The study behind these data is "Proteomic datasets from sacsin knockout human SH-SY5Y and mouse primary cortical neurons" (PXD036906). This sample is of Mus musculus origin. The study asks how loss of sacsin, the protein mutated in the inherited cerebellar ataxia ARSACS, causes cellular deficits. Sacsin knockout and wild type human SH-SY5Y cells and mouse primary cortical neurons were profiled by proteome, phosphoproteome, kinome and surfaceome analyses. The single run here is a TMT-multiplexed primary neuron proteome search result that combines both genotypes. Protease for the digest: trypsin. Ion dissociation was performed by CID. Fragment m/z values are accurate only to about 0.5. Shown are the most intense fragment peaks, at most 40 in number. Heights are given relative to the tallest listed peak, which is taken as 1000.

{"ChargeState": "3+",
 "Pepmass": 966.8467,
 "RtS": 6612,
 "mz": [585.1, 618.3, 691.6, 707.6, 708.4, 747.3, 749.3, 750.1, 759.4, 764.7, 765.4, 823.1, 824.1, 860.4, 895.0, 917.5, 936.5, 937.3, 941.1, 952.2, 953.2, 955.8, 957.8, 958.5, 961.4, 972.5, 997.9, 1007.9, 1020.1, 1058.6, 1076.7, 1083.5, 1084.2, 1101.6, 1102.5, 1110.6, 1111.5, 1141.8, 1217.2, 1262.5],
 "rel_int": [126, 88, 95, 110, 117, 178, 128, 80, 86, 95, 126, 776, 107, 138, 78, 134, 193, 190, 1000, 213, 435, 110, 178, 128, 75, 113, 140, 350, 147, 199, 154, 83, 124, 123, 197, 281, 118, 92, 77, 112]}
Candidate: (tmt)-ISHMVIEEVNFMQNHLEIEK(tmt)
Match confidence: highly likely
Modified residues: a TMT 6/10/11-plex tag on the N-terminus and a TMT 6/10/11-plex tag on K20
Chemical formula: C123[13C]8H210N30[15N]2O37S2
Share of listed intensity explained: 15%
Cleavages seen: 6 of 19
Protein: Shootin-1 (Shtn1, Q8K2Q9)
Protein positions: 58-77
Observed mass: 2897.518 Da
Order not fixed by the main ion series: I1-N10, M12-H15, I18-E19
Identified fragments:
747.3 → y4
1076.7 → b16++
1020.1 → b15++
860.4 → y5
1262.5 → b19++
691.6 → b10++
764.7 → b11++
618.3 → y3
759.4 → y10++